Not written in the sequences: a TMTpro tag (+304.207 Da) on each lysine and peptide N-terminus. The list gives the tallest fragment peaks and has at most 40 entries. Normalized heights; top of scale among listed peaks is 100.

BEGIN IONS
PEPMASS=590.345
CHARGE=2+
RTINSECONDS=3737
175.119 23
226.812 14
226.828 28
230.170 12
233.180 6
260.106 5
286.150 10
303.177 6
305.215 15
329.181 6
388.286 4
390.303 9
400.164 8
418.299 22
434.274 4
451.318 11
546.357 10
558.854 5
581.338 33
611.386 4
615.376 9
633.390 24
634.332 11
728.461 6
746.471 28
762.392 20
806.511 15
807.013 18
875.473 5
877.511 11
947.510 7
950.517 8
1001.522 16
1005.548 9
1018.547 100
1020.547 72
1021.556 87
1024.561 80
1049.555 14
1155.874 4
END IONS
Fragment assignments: {"175.119": "y1 +R", "303.177": "y2 +Q", "634.332": "y5 +SLM", "762.392": "y6 +Q", "418.299": "b1 +I", "546.357": "b2 +Q", "633.390": "b3 +S", "746.471": "b4 +L", "877.511": "b5 +M", "286.150": "y2-17", "615.376": "b3-18", "728.461": "b4-18", "390.303": "a1", "581.338": "precursor-18(2+)", "329.181": "internal QSL", "305.215": "intact tag"}
Leading candidate: IQSLMQR
Confidence: 0.99
Chemical formula: C44[13C]7H91N13[15N]2O14S
Intensity explained: 31%
Bond coverage: 6 of 6
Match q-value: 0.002
Measured neutral mass: 1178.675 Da
Residues the ladder does not order: none

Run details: Proteins were proteolysed with trypsin. The experiment used Orbitrap Fusion Lumos as its mass spectrometer.